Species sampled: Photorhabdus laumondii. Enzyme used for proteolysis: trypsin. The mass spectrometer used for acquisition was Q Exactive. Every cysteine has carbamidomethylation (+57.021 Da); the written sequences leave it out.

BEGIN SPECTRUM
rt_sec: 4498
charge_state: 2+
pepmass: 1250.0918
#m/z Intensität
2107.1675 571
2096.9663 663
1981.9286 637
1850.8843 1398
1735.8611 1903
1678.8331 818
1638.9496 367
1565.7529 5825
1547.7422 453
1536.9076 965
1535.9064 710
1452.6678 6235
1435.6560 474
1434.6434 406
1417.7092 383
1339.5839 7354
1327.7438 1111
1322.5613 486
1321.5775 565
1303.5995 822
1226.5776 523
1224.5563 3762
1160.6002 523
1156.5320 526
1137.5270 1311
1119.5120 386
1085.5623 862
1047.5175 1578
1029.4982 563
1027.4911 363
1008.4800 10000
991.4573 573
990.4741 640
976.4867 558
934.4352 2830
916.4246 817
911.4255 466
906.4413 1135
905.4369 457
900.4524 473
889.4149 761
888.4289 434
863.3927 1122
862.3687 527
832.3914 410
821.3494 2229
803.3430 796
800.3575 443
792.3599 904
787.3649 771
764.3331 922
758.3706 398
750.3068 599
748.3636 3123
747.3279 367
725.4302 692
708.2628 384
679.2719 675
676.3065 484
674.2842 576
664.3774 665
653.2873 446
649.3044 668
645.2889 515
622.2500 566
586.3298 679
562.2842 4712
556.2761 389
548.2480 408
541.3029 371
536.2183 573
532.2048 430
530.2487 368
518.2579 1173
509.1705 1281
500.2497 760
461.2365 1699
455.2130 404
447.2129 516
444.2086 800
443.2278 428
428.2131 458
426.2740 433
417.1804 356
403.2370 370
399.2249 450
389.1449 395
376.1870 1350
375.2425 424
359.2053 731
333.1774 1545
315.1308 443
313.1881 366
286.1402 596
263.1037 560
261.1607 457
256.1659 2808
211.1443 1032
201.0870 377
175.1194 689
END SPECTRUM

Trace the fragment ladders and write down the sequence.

With a charge of 2+, the precursor at m/z 1250.0918 amounts to 2498.169 Da as a neutral molecule.

y series read C-terminus first; origin at water plus a proton (19.018):
y ion 333.1774: +314.1596 = maybe K + W; order not shown
y ion 461.2365: +128.0591 = Q
y ion 562.2842: +101.0477 = T
y ion 748.3636: +186.0794 = W
y ion 911.4255: +163.0619 = Y
y ion 1008.4800: +97.0545 = P
y ion 1137.5270: +129.0470 = E
y ion 1224.5563: +87.0293 = S
y ion 1339.5839: +115.0276 = D
y ion 1452.6678: +113.0839 = L/I
y ion 1565.7529: +113.0851 = L/I
y ion 1678.8331: +113.0802 = L/I
y ion 1735.8611: +57.0280 = G
y ion 1850.8843: +115.0232 = D
y ion 1981.9286: +131.0443 = M
y ion 2096.9663: +115.0377 = D
How far from the last y ion to MH+? 402.21 = a gap that this step does not resolve

The b series goes from the N-terminus, and its starting value is a proton (1.007):
b ion 256.1659: +255.1586 = maybe R + V; order not shown
b ion 403.2370: +147.0711 = F
b ion 518.2579: +115.0209 = D
b ion 649.3044: +131.0465 = M
b ion 764.3331: +115.0287 = D
b ion 821.3494: +57.0163 = G
b ion 934.4352: +113.0858 = L/I
b ion 1047.5175: +113.0823 = L/I
b ion 1160.6002: +113.0827 = L/I

Together the steps give [gap 255.1586]FDMDGLLLDSEPYWTQ[gap 314.1596], with each open stretch written as its mass. L is written for L/I.

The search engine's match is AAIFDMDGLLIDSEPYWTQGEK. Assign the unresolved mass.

The gap of 255.1586 is AAI, calculated 255.158.
The gap of 314.1596 is GEK, calculated 314.159.
Calculated mass 2498.168 Da; observed 2498.169 Da.

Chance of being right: 0.99
Peaks accounted for: 333.1774 -> y_3, 461.2365 -> y_4, 562.2842 -> y_5, 748.3636 -> y_6, 911.4255 -> y_7, 1008.4800 -> y_8, 1137.5270 -> y_9, 1224.5563 -> y_10, 1339.5839 -> y_11, 1452.6678 -> y_12, 1565.7529 -> y_13, 1678.8331 -> y_14, 1735.8611 -> y_15, 1850.8843 -> y_16, 1981.9286 -> y_17, 991.4573 -> y_17^2, 2096.9663 -> y_18, 256.1659 -> b_3, 403.2370 -> b_4, 518.2579 -> b_5, 649.3044 -> b_6, 764.3331 -> b_7, 821.3494 -> b_8, 934.4352 -> b_9, 1047.5175 -> b_10, 1160.6002 -> b_11, 443.2278 -> y_4-H2O, 444.2086 -> y_4-NH3, 990.4741 -> y_8-H2O, 1119.5120 -> y_9-H2O, 1321.5775 -> y_11-H2O, 1322.5613 -> y_11-NH3, 1434.6434 -> y_12-H2O, 1547.7422 -> y_13-H2O, 500.2497 -> b_5-H2O, 803.3430 -> b_8-H2O, 916.4246 -> b_9-H2O, 1029.4982 -> b_10-H2O, 375.2425 -> a_4, 906.4413 -> a_9, 261.1607 -> int. IF, 263.1037 -> int. FD, 286.1402 -> int. DGL, 315.1308 -> int. QGE, 376.1870 -> int. IFD, 399.2249 -> int. DGLL, 417.1804 -> int. MDGL, 509.1705 -> int. FDMD, 548.2480 -> int. PYWT, 676.3065 -> int. PYWTQ, 1435.6560 -> y_12-H2O iso1